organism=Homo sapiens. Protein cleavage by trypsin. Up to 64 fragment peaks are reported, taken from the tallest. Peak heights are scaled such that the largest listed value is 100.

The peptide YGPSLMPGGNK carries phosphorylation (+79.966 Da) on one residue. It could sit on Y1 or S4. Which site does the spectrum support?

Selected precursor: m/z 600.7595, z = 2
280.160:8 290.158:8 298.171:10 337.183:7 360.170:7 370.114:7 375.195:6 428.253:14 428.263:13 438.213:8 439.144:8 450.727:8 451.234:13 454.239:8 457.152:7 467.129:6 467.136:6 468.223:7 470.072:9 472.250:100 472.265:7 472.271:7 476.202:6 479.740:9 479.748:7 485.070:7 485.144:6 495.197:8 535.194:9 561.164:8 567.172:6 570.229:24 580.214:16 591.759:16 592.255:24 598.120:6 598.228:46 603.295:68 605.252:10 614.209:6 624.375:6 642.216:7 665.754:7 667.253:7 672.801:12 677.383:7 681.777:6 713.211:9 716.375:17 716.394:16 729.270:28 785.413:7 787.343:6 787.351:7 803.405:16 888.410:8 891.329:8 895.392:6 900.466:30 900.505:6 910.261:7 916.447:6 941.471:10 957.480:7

The modification is assigned to Y1: Y(ph)GPSLMPGGNK. The fragment evidence, y9(2+) at 450.727, y8 at 803.405 and y9 at 900.466, agrees with Y1 but not with S4.

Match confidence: 99%
Assignments:
  472.250 y5
  603.295 y6
  598.228 b5
  900.466 y9
  729.270 b6
  592.255 precursor-NH3(2+)
  570.229 a5
  716.375 y7
  580.214 b5-H2O
  591.759 precursor-H2O(2+)
  803.405 y8
  450.727 y9(2+)
  957.480 y10
  370.114 a3
  467.129 b4-H2O
  375.195 y4
  485.144 b4